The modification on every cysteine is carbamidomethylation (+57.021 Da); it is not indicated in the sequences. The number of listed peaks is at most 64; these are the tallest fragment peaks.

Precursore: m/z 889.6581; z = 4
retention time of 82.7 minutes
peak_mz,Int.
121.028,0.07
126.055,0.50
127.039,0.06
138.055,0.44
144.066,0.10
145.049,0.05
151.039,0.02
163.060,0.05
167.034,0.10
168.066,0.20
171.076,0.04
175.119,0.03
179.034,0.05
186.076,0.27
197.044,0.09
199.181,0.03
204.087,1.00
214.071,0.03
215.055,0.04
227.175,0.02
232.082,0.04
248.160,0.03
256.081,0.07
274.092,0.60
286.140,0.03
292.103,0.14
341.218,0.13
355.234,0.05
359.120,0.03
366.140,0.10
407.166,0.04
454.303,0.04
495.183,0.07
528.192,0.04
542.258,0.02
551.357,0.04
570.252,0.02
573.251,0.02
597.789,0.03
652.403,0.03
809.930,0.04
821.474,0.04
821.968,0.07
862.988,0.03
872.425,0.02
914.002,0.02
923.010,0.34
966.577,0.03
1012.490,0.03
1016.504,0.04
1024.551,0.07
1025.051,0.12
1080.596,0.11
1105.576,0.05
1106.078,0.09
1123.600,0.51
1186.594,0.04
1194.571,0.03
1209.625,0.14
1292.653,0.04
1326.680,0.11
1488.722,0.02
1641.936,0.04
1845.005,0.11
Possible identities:
* LLQVVYLHSNN[+1913.6770]ITK, probability 90%
Elemental formula: C148H243N25O74
Error: +0.4 ppm
Source protein: Biglycan (BGN, P21810)
Taxon: Homo sapiens
Precursor neutral mass: 3554.603 Da
Residues whose order the peaks leave open: V5-H8, S9-I12, T13-K14
Annotated peaks:
248.160 y2
227.175 b2
355.234 b3
454.303 b4
966.577 b8
199.181 a2
138.055 HexNAc fragment oxonium
144.066 HexNAc fragment oxonium
168.066 HexNAc-2H2O oxonium
186.076 HexNAc-H2O oxonium
204.087 HexNAc oxonium
274.092 NeuAc-H2O oxonium
292.103 NeuAc oxonium
366.140 HexHexNAc oxonium
528.192 Hex2HexNAc oxonium
821.474 Y0^2+
923.010 Y1^2+
1024.551 Y2^2+
1105.576 Y3^2+
1186.594 Y4^2+
1641.936 Y0
1845.005 Y1
341.218 int LQV
1025.051 Y2^2+ isotope
1106.078 Y3^2+ isotope

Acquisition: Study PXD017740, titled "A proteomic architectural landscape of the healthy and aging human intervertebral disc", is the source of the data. The sample derives from Homo sapiens. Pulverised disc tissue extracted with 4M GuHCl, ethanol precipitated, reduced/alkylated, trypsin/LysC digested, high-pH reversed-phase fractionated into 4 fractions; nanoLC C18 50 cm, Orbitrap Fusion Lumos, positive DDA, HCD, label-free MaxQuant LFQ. Conditions of this sample: material: intervertebral disc; extract: 4M guanidine hydrochloride extract, tryptic peptides; fraction: high pH reversed-phase fraction 2. The proteins were cleaved with trypsin. The fragmentation method was HCD, and the measurements were made on Orbitrap Fusion Lumos.